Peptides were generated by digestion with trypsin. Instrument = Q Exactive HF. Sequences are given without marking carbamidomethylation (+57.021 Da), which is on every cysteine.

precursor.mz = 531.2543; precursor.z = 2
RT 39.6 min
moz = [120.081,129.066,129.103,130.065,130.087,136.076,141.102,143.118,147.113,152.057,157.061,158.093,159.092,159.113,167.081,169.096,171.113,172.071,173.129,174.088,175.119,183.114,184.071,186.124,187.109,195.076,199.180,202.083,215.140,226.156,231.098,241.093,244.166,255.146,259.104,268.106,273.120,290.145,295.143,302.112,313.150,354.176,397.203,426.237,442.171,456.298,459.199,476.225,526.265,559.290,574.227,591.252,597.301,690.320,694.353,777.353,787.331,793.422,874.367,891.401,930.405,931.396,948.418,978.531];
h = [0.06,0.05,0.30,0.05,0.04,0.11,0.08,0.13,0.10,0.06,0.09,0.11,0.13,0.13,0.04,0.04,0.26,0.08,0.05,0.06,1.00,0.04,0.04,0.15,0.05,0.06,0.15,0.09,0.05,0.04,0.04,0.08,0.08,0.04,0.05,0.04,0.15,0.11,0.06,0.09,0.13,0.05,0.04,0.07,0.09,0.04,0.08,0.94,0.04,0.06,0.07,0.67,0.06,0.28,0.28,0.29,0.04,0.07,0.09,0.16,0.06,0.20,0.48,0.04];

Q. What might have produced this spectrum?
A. LGNSVDWDR, probability 0.99

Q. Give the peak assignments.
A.
a2 143.12
y1-NH3 158.09
immonium W 159.09
int SV-CO 159.11
int SV-H2O 169.10
b2 171.11
int GN 172.07
int NS-CO 174.09
y1 175.12
int NS-H2O 184.07
int SV 187.11
int NS 202.08
int GNS-H2O 241.09
int GNS 259.10
y2-NH3 273.12
y2 290.15
int DW 302.11
b4-H2O 354.18
y3-NH3 459.20
y3 476.23
y4-NH3 574.23
y4 591.25
y5 690.32
y6 777.35
y7-NH3 874.37
y7 891.40
y8-H2O 930.41
y8-NH3 931.40
y8 948.42